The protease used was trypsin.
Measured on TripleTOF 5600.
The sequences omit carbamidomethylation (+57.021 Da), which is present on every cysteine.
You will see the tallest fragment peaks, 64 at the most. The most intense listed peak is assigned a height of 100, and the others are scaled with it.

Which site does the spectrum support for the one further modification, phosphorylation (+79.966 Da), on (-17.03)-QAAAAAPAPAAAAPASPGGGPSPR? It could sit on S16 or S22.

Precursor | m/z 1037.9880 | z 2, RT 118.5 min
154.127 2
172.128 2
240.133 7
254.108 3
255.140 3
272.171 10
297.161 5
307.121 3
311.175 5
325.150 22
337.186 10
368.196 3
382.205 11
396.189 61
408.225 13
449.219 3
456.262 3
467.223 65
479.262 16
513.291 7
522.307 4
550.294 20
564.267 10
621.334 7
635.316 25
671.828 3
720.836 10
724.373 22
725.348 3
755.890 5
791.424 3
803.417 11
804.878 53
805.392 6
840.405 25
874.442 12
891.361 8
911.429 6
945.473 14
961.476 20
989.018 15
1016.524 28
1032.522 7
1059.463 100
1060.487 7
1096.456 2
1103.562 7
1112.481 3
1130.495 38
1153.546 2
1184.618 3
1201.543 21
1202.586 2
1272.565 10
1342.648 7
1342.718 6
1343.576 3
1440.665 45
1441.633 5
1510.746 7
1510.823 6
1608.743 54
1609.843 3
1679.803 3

The peptide is (-17.03)-QAAAAAPAPAAAAPAS(+79.97)PGGGPSPR, with the modification on S16. Ion(s) y4 at 456.262 and y8 at 724.373: match for S16, no match for S22.

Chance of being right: 0.99
Labelled peaks: 240.133 (int(AAP)), 272.171 (y2), 325.150 (b4), 337.186 (int(APAP)), 368.196 (a5), 396.189 (b5), 408.225 (int(PAPAA)), 449.219 (b6-H2O), 456.262 (y4), 467.223 (b6), 479.262 (int(PAPAAA)), 564.267 (b7), 635.316 (b8), 720.836 (y16++), 724.373 (y8), 755.890 (y18-H3PO4++), 791.424 (y19-H3PO4++), 803.417 (b10), 804.878 (y18++), 840.405 (y19++), 874.442 (b11), 891.361 (y9), 911.429 (y21++), 945.473 (b12), 961.476 (y11-H3PO4), 989.018 (parent-H3PO4++), 1016.524 (b13), 1032.522 (y12-H3PO4), 1059.463 (y11), 1103.562 (y13-H3PO4), 1112.481 (y12-H2O), 1130.495 (y12), 1184.618 (b15), 1201.543 (y13), 1272.565 (y14), 1440.665 (y16), 1510.746 (y18-H3PO4), 1608.743 (y18), 1679.803 (y19)